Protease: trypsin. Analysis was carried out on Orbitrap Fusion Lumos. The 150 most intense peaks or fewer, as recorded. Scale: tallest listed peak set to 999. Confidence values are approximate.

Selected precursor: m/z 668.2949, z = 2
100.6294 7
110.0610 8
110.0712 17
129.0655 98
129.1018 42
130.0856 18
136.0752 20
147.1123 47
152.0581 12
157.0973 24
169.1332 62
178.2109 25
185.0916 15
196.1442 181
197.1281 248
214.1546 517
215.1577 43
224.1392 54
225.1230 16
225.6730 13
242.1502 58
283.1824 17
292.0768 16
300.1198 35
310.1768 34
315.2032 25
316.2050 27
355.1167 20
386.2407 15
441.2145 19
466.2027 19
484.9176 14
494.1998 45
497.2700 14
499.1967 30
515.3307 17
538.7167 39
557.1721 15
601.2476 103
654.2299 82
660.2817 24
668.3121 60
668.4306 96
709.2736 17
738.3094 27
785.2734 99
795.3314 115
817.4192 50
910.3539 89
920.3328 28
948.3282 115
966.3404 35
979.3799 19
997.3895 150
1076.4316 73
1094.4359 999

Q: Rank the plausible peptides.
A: QIPSDGHC[+57.0215]MYK, 0.99

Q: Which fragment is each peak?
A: 110.0712 (imm. H); 129.1018 (y1-H2O); 130.0856 (y1-NH3); 136.0752 (imm. Y); 147.1123 (y1); 157.0973 (internal PS-CO); 185.0916 (internal PS); 214.1546 (a2); 215.1577 (a2 M+1); 224.1392 (b2-H2O); 225.1230 (b2-NH3); 242.1502 (b2); 292.0768 (internal C[+57.0215]M); 300.1198 (internal PSD); 310.1768 (y2); 355.1167 (internal GHC[+57.0215]); 441.2145 (y3); 494.1998 (internal PSDGH); 499.1967 (y8 2+); 538.7167 (y9-H2O 2+); 601.2476 (y4); 654.2299 (internal PSDGHC[+57.0215]); 738.3094 (y5); 795.3314 (y6); 910.3539 (y7); 979.3799 (y8-H2O); 997.3895 (y8); 1076.4316 (y9-H2O); 1094.4359 (y9)